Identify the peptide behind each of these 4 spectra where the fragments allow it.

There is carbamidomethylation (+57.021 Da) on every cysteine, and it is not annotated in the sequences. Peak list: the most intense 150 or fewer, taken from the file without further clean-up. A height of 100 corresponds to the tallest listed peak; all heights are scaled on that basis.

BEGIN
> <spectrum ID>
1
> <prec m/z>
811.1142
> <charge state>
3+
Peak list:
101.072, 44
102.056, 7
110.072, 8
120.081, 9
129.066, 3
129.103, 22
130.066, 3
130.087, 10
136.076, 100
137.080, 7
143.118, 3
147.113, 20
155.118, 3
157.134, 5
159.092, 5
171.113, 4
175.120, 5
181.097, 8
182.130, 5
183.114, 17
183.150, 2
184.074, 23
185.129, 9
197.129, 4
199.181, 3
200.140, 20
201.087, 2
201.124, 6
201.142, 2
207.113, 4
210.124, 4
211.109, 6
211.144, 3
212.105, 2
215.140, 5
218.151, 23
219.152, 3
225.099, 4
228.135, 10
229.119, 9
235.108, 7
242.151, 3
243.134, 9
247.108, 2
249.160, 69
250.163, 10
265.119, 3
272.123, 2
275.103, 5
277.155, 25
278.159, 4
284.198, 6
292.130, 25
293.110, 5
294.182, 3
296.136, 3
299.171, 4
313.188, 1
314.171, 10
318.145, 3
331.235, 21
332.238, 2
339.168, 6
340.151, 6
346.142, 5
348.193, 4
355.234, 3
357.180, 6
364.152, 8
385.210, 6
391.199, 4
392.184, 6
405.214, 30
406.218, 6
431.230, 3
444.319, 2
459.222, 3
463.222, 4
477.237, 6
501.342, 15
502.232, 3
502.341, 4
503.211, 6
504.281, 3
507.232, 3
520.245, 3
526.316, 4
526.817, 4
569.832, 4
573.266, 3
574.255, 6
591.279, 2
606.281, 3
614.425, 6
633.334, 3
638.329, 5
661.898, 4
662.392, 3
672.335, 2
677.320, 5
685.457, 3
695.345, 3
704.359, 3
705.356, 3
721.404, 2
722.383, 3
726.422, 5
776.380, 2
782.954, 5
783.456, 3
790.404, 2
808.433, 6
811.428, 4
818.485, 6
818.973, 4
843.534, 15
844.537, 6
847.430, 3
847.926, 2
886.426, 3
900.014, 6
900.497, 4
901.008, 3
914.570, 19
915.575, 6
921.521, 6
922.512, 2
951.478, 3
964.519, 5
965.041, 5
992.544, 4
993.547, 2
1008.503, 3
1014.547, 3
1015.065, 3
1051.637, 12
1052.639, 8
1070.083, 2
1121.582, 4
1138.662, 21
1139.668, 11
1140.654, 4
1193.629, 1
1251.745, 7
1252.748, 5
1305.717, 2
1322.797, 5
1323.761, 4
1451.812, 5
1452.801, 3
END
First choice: LYQVEYALEAISHAGTAIGILAK
Confidence: near certain
Other candidates: none
Protein match: Proteasome subunit alpha type (pca-3, Q7S2D6); Residues: 18-40
Assignments: {"147.113": "y1", "218.151": "y2", "331.235": "y3", "444.319": "y4", "501.342": "y5", "614.425": "y6", "685.457": "y7", "843.534": "y9", "914.570": "y10", "1051.637": "y11", "526.316": "y11 2+", "1138.662": "y12", "569.832": "y12 2+", "1251.745": "y13", "1322.797": "y14", "661.898": "y14 2+", "1451.812": "y15", "726.422": "y15 2+", "782.954": "y16 2+", "818.485": "y17 2+", "900.014": "y18 2+", "964.519": "y19 2+", "277.155": "b2", "405.214": "b3", "504.281": "b4", "633.334": "b5", "129.103": "y1-H2O", "130.087": "y1-NH3", "200.140": "y2-H2O", "201.124": "y2-NH3", "249.160": "a2", "129.066": "int(AG)", "143.118": "int(IG-CO)", "157.134": "int(AL-CO)", "171.113": "int(IG)", "185.129": "int(AL)", "201.087": "int(EA)", "207.113": "int(YA-CO)", "211.109": "int(VE-H2O)", "215.140": "int(LE-CO)", "225.099": "int(SH)", "228.135": "int(QV)", "229.119": "int(VE)", "235.108": "int(YA)", "242.151": "int(AIG)", "243.134": "int(LE)", "284.198": "int(IGI)", "292.130": "int(YQ)", "296.136": "int(SHA)", "314.171": "int(ALE)", "339.168": "int(QVE-H2O)", "346.142": "int(EYA-H2O)", "348.193": "int(YAL)", "355.234": "int(AIGI)", "357.180": "int(QVE)", "364.152": "int(EYA)", "385.210": "int(ALEA)", "391.199": "int(YQV)", "392.184": "int(VEY)", "463.222": "int(VEYA)", "477.237": "int(EYAL)", "520.245": "int(YQVE)", "101.072": "Imm-Q", "102.056": "Imm-E", "110.072": "Imm-H", "136.076": "Imm-Y", "137.080": "Imm-Y M+1", "201.142": "y2-H2O M+1", "219.152": "y2 M+1", "250.163": "a2 M+1", "278.159": "b2 M+1", "332.238": "y3 M+1", "406.218": "b3 M+1", "502.341": "y5 M+1", "526.817": "y11 2+ M+1", "783.456": "y16 2+ M+1", "844.537": "y9 M+1", "915.575": "y10 M+1", "1052.639": "y11 M+1", "1139.668": "y12 M+1", "1252.748": "y13 M+1"}

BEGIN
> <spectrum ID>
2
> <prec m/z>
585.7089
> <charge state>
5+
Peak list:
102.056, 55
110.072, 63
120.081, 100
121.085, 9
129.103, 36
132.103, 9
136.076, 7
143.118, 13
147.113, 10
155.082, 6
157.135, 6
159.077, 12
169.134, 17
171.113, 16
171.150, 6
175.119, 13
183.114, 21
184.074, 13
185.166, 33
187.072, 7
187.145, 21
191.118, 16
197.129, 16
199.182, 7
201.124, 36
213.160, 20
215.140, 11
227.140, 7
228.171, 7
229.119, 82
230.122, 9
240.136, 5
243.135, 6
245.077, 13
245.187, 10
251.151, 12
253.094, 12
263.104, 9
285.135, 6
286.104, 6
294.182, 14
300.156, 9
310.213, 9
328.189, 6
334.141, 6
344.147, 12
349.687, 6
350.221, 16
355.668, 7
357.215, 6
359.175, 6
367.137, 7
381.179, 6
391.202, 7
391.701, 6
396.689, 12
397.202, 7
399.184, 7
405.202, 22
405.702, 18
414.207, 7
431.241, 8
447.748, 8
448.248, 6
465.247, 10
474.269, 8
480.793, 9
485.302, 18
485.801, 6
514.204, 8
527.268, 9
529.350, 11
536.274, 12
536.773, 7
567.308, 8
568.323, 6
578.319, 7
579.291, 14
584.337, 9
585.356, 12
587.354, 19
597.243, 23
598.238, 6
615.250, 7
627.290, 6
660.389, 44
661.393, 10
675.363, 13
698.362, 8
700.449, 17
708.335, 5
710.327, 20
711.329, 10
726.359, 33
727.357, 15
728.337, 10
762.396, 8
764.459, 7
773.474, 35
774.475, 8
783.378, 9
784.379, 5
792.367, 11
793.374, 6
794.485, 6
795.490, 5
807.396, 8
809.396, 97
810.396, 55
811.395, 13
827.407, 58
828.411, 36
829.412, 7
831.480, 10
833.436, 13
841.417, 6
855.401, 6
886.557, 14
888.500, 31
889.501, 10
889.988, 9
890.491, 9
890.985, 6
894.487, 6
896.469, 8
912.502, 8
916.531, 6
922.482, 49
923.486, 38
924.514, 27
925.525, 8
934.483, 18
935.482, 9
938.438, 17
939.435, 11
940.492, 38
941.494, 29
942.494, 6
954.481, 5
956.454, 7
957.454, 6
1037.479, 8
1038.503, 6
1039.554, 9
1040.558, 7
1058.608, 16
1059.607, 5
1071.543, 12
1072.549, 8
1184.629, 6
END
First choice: LDAFDEVVKEPGLEVVLHTASPFHFK
Confidence: near certain
Other candidates: none
Protein match: Ketoreductase (NCU03358, Q7RXD8); Residues: 65-90
Assignments: {"147.113": "y1", "294.182": "y2", "431.241": "y3", "675.363": "y5", "762.396": "y6", "833.436": "y7", "934.483": "y8", "1071.543": "y9", "536.274": "y9 2+", "1184.629": "y10", "889.988": "y16 2+", "229.119": "b2", "300.156": "b3", "129.103": "y1-H2O", "527.268": "y9-H2O 2+", "698.362": "b13-H2O 2+", "201.124": "a2", "328.189": "int(EVV)", "334.141": "int(DAF)", "344.147": "int(DEV)", "350.221": "int(VLH)", "357.215": "int(VKE)", "102.056": "Imm-E", "110.072": "Imm-H", "120.081": "Imm-F", "121.085": "Imm-F M+1", "230.122": "b2 M+1", "536.773": "y9 2+ M+1", "890.491": "y16 2+ M+1", "890.985": "y16 2+ M+2", "935.482": "y8 M+1", "1072.549": "y9 M+1"}

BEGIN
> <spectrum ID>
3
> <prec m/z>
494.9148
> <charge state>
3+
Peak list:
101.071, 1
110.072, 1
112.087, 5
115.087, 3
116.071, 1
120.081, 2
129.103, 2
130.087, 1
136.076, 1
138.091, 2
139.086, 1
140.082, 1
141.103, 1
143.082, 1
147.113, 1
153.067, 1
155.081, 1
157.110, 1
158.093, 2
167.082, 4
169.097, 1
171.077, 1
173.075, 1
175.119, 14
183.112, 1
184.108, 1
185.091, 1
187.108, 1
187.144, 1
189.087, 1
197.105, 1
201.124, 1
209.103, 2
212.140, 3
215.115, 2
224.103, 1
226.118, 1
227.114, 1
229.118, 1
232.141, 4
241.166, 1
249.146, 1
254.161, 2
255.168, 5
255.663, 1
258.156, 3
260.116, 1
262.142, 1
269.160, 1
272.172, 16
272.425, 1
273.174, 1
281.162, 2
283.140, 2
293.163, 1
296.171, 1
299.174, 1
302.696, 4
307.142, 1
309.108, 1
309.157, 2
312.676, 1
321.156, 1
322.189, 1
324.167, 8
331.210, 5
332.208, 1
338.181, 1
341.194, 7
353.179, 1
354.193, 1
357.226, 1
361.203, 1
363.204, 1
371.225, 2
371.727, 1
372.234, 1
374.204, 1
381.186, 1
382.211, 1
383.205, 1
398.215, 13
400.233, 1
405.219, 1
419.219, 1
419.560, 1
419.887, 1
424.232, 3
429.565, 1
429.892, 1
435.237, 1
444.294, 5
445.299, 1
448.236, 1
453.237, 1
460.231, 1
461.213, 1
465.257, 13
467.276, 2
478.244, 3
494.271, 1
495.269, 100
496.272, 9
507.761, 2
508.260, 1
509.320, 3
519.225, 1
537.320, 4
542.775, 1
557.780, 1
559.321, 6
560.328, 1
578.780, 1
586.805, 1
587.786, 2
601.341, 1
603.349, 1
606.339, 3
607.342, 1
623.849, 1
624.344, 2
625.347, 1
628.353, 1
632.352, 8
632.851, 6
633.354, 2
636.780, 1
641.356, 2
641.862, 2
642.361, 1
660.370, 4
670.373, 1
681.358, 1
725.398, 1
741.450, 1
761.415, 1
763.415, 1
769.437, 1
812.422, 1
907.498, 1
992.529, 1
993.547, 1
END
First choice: RTPS(ph)ISTTDLVGR
Confidence: likely
Other candidates: RTPSIS(ph)TTDLVGR (long shot)
Too few site-determining ions to place the modification firmly.
Protein match: ethanolamine-phosphate cytidylyltransferase (NCU04289, Q1K782); Residues: 137-149
Assignments under the best match: {"175.119": "y1", "232.141": "y2", "331.210": "y3", "444.294": "y4", "559.321": "y5", "660.370": "y6", "761.415": "y7", "258.156": "b2", "157.110": "y1-H2O", "158.093": "y1-NH3", "215.115": "y2-NH3", "338.181": "b3-NH3", "424.232": "b4-H3PO4", "537.320": "b5-H3PO4", "269.160": "b5-H3PO4 2+", "624.344": "b6-H3PO4", "312.676": "b6-H3PO4 2+", "725.398": "b7-H3PO4", "363.204": "b7-H3PO4 2+", "112.087": "Imm-R-NH3", "445.299": "y4 M+1", "560.328": "y5 M+1", "625.347": "b6-H3PO4 M+1"}

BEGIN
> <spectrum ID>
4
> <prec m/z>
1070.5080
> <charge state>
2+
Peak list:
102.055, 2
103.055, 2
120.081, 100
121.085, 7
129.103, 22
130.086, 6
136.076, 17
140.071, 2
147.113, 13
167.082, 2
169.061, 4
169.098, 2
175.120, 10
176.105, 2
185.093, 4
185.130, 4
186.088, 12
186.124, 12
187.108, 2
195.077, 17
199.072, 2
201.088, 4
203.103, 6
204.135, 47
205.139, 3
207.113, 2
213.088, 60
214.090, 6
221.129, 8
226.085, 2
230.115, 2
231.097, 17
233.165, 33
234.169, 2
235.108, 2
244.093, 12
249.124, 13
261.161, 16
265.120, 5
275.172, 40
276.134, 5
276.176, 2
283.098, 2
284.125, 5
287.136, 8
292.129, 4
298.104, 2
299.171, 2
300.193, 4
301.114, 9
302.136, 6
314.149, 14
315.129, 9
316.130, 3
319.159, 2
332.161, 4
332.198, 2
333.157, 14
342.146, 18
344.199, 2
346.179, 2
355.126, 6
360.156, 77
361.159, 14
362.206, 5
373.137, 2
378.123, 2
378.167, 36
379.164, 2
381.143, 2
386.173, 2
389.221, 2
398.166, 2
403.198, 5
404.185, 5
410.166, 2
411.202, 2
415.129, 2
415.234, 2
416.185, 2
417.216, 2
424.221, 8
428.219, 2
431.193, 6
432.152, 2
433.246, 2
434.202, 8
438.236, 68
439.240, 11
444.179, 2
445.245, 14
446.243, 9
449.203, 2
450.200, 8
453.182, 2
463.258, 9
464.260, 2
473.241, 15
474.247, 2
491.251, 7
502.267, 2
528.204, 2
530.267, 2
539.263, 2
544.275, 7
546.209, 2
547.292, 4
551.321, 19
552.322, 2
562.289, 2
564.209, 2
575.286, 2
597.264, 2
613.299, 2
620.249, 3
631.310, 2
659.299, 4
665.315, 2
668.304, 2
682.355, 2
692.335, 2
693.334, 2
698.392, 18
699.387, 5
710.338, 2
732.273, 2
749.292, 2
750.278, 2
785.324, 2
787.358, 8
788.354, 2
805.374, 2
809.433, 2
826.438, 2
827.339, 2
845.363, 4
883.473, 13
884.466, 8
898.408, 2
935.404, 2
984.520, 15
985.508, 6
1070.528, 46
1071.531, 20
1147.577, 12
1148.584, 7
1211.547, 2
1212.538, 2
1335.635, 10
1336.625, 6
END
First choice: ETFIANEGMYTGQFIYAGK
Confidence: near certain
Other candidates: none
Protein match: 60S ribosomal protein L2 (NCU00413, Q7RVQ9); Residues: 74-92
Assignments: {"147.113": "y1", "204.135": "y2", "275.172": "y3", "438.236": "y4", "551.321": "y5", "698.392": "y6", "883.473": "y8", "984.520": "y9", "1147.577": "y10", "1335.635": "y12", "231.097": "b2", "378.167": "b3", "491.251": "b4", "562.289": "b5", "805.374": "b7", "129.103": "y1-H2O", "130.086": "y1-NH3", "186.124": "y2-H2O", "187.108": "y2-NH3", "213.088": "b2-H2O", "360.156": "b3-H2O", "473.241": "b4-H2O", "544.275": "b5-H2O", "659.299": "b6-NH3", "787.358": "b7-H2O", "845.363": "b8-NH3", "102.055": "a1", "203.103": "a2", "463.258": "a4", "185.130": "int(IA)", "186.088": "int(AN)", "207.113": "int(YA-CO)", "221.129": "int(TF-CO)", "226.085": "int(NE-H2O)", "233.165": "int(FI-CO)", "235.108": "int(YA)", "244.093": "int(NE)", "249.124": "int(TF)", "261.161": "int(FI)", "265.120": "int(YT)", "276.134": "int(QF)", "287.136": "int(TGQ)", "292.129": "int(YAG)", "299.171": "int(IAN)", "301.114": "int(NEG)", "315.129": "int(ANE)", "332.198": "int(FIA)", "333.157": "int(GQF)", "344.199": "int(TFI-H2O)", "362.206": "int(TFI)", "389.221": "int(QFI)", "424.221": "int(FIY)", "433.246": "int(TFIA)", "434.202": "int(TGQF)", "446.243": "int(FIAN)", "450.200": "int(YTGQ)", "453.182": "int(GMYT)", "120.081": "Imm-F", "136.076": "Imm-Y", "121.085": "Imm-F M+1", "205.139": "y2 M+1", "214.090": "b2-H2O M+1", "234.169": "int(FI-CO) M+1", "276.176": "y3 M+1", "316.130": "int(ANE) M+1", "361.159": "b3-H2O M+1", "439.240": "y4 M+1", "464.260": "a4 M+1", "474.247": "b4-H2O M+1", "552.322": "y5 M+1", "1148.584": "y10 M+1"}

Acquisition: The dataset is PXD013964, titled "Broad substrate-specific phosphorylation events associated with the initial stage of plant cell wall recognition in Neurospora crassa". The sample comes from Neurospora crassa. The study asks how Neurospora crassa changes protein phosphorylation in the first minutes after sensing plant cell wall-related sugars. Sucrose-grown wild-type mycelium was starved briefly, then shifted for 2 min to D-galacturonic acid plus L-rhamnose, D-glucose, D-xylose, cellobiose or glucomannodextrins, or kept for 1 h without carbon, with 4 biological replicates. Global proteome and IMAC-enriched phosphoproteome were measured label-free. Proteolytic enzyme: trypsin. Measurements were performed with Q Exactive as the instrument.